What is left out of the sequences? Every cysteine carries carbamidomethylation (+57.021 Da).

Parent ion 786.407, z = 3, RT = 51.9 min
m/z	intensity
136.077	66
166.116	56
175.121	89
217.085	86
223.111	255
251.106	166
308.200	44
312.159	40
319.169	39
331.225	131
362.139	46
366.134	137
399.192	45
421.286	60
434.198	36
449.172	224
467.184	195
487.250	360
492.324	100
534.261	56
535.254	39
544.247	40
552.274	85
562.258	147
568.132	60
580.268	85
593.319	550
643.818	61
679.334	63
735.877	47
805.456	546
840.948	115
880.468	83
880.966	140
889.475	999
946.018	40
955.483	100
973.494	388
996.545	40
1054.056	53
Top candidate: SYDTLPPLLAPTDPGSATNDRR (prob. 99%)
Elemental formula: C101H161N29O36 | Calculated monoisotopic mass: 2356.1659 Da | Backbone bonds with an ion: 11 of 21 | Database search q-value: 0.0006 | Stretches of unproven order: S1-Y2, P7-L8, P11-D13, P14-D20
Labelled peaks: y(1) = 175.121, y(2) = 331.225, y(2)++ = 166.116, y(9) = 973.494, y(9)++ = 487.250, y(12)++ = 643.818, y(13)++ = 679.334, y(14)++ = 735.877, y(16)++ = 840.948, y(17)++ = 889.475, y(18)++ = 946.018, y(19)++ = 996.545, y(20)++ = 1054.056, b(2) = 251.106, b(3) = 366.134, b(4) = 467.184, b(5) = 580.268, y(9)-H2O = 955.483, y(17)-H2O++ = 880.468, y(17)-NH3++ = 880.966, b(4)-H2O = 449.172, b(5)-H2O = 562.258, a(2) = 223.111, a(5) = 552.274, int DT = 217.085, int LPP = 308.200, int LPPL = 421.286, int PPLLA = 492.324, Y immonium = 136.077

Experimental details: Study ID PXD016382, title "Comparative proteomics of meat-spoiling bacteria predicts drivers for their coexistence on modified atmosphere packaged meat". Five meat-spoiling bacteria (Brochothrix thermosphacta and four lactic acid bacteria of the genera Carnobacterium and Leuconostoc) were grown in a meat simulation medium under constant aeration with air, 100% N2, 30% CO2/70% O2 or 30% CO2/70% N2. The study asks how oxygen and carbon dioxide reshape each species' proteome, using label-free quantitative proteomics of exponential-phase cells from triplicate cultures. Sample conditions: material: bacterial cells; medium: meat simulation medium; time: exponential growth phase. The protein sample was treated with trypsin for digestion. Spectra were recorded on Q Exactive HF-X using HCD fragmentation.